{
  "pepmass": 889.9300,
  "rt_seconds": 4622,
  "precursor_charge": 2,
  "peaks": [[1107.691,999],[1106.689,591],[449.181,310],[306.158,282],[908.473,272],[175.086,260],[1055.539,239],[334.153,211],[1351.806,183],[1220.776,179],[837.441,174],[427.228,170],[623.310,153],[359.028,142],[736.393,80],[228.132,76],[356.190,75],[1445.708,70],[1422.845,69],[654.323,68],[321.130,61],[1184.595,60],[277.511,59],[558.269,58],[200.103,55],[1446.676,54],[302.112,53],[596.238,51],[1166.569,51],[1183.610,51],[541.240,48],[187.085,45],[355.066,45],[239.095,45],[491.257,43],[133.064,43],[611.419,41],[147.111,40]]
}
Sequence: FWDFQFATLNQSFK (99%)
Mods: none
Molecular formula: C87H115N19O22
Backbone bonds with an ion: 9 of 13
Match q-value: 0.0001
Species: Saccharomyces cerevisiae
Peak annotations:
147.111: y1
623.310: y5
736.393: y6
837.441: y7
908.473: y8
1055.539: y9
1183.610: y10
1445.708: y12
334.153: b2
449.181: b3
596.238: b4
491.257: y4-H2O
1166.569: y10-NH3
306.158: a2
Probable second peptide in the scan: NLQAMLPTPTVPLLLR (2+), giving b2 228.132, b3 356.190, b4 427.228, b5 558.269, y5 611.419, y10 1106.689

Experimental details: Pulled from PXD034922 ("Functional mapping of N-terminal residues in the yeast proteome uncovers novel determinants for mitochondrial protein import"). The sample was taken from Saccharomyces cerevisiae. Conditions of this sample: strain: BY4741; material: cells; genotype: NAT3-protein A tagged; treatment: bait Nat3p (NatB); extract: IgG affinity purification of translating ribosomes (sel-TRAP). Protease: trypsin. The measurements used Q Exactive as the mass spectrometer and HCD for fragmentation.